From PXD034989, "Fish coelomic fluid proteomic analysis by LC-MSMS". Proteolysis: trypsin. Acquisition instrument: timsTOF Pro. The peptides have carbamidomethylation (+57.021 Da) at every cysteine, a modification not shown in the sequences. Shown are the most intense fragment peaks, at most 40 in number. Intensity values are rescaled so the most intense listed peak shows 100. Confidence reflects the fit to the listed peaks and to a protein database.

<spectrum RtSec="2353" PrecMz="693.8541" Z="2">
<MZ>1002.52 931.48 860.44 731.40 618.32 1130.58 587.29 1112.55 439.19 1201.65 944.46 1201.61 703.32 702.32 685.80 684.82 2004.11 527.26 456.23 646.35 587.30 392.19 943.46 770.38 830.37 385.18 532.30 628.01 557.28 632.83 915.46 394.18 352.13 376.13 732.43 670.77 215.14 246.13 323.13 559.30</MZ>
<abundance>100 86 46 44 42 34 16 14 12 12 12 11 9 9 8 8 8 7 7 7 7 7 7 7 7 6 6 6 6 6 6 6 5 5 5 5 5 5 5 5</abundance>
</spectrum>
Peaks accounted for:
y6 618.32
y7 731.40
y8 860.44
y9 931.48
y10 1002.52
y11 1130.58
y12 1201.61
b4 385.18
b5 456.23
b6 527.26
y11-H2O 1112.55
y11-NH3²⁺ 557.28
b5-NH3 439.19
Candidate peptides:
  NAAQAAELSAIGDR (confidence 0.99)
PTMs: none
Molecular formula: C56H95N19O22
Theoretical neutral mass: 1385.6899 Da
Matched intensity: 68%
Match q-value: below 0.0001
Precursor neutral mass: 1385.694 Da